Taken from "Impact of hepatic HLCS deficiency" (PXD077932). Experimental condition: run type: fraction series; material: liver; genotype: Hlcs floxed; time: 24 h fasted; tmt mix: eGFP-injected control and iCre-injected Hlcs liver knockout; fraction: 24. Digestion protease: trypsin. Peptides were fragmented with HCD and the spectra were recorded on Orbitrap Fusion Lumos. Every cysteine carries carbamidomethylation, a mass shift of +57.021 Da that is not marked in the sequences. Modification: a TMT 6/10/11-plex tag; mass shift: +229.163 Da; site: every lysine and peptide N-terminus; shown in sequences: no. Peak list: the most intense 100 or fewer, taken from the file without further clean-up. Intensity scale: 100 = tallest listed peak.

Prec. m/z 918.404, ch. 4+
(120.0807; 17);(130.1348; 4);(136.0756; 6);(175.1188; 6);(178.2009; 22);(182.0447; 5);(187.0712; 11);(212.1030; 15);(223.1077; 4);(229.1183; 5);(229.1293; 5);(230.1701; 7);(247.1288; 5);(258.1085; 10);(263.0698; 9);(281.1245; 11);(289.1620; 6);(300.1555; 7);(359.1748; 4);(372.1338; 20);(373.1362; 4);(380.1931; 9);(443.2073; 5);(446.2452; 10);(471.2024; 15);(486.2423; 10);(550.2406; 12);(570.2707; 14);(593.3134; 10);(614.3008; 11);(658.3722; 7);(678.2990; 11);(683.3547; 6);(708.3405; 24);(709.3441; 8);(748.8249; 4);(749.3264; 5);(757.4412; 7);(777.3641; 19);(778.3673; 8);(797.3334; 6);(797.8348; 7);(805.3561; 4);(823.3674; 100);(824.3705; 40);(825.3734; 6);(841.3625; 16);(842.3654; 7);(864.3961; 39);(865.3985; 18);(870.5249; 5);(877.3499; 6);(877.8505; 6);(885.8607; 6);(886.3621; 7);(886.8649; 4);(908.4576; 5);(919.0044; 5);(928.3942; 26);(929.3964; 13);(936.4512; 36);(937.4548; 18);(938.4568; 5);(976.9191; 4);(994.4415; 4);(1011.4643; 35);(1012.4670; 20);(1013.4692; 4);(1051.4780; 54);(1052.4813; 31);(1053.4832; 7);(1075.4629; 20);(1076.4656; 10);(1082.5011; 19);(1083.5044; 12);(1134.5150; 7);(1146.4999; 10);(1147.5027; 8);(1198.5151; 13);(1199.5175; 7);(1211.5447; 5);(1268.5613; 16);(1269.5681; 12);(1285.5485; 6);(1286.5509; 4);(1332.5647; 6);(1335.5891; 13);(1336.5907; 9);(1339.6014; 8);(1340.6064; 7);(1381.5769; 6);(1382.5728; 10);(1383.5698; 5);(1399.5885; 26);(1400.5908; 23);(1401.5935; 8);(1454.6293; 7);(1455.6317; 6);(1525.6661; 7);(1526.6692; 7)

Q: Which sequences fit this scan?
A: SEFDDIDM(+15.99)SNPNCVVIADAGEAFSYQNM(+15.99)NR, very high, 99%

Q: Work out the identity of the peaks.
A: immonium F = 120.0807, reporter = 130.1348, immonium Y = 136.0756, y1 = 175.1188, AD internal = 187.0712, NP internal = 212.1030, DI internal = 229.1183, intact tag = 230.1701, ADA internal = 258.1085, DM(+15.99) internal = 263.0698, y2 = 289.1620, IAD internal = 300.1555, CVV internal = 359.1748, PNC internal = 372.1338, DAGE internal = 373.1362, b2 = 446.2452, PNCV internal = 471.2024, y4-CH4SO = 486.2423, y4 = 550.2406, PNCVV internal = 570.2707, b3 = 593.3134, y5-CH4SO = 614.3008, y5 = 678.2990, PNCVVI internal = 683.3547, b4 = 708.3405, b4 M+1 = 709.3441, y6-CH4SO = 777.3641, y6-CH4SO M+1 = 778.3673, b5-H2O = 805.3561, b5 = 823.3674, b5 M+1 = 824.3705, b5 M+2 = 825.3734, y6 = 841.3625, y6 M+1 = 842.3654, y7-CH4SO = 864.3961, y7-CH4SO M+1 = 865.3985, a6 = 908.4576, y7 = 928.3942, y7 M+1 = 929.3964, b6 = 936.4512, b6 M+1 = 937.4548, b6 M+2 = 938.4568, y8-CH4SO = 1011.4643, y8-CH4SO M+1 = 1012.4670, y8-CH4SO M+2 = 1013.4692, b7 = 1051.4780, b7 M+1 = 1052.4813, b7 M+2 = 1053.4832, y8 = 1075.4629, y8 M+1 = 1076.4656, y9-CH4SO = 1082.5011, y9-CH4SO M+1 = 1083.5044, b8-CH4SO = 1134.5150, y9 = 1146.4999, y9 M+1 = 1147.5027, b8 = 1198.5151, b8 M+1 = 1199.5175, y10-CH4SO = 1211.5447, y11-CH4SO = 1268.5613, y11-CH4SO M+1 = 1269.5681, b9 = 1285.5485, b9 M+1 = 1286.5509, y11 = 1332.5647, b10-CH4SO = 1335.5891, b10-CH4SO M+1 = 1336.5907, y12-CH4SO = 1339.6014, y12-CH4SO M+1 = 1340.6064, b10-H2O = 1381.5769, b10-NH3 = 1382.5728, b10-NH3 M+1 = 1383.5698, b10 = 1399.5885, b10 M+1 = 1400.5908, b10 M+2 = 1401.5935, y13-CH4SO = 1454.6293, y13-CH4SO M+1 = 1455.6317, y14-CH4SO = 1525.6661, y14-CH4SO M+1 = 1526.6692

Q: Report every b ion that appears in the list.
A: b2, b3, b4, b5, b6, b7, b8, b9 and b10.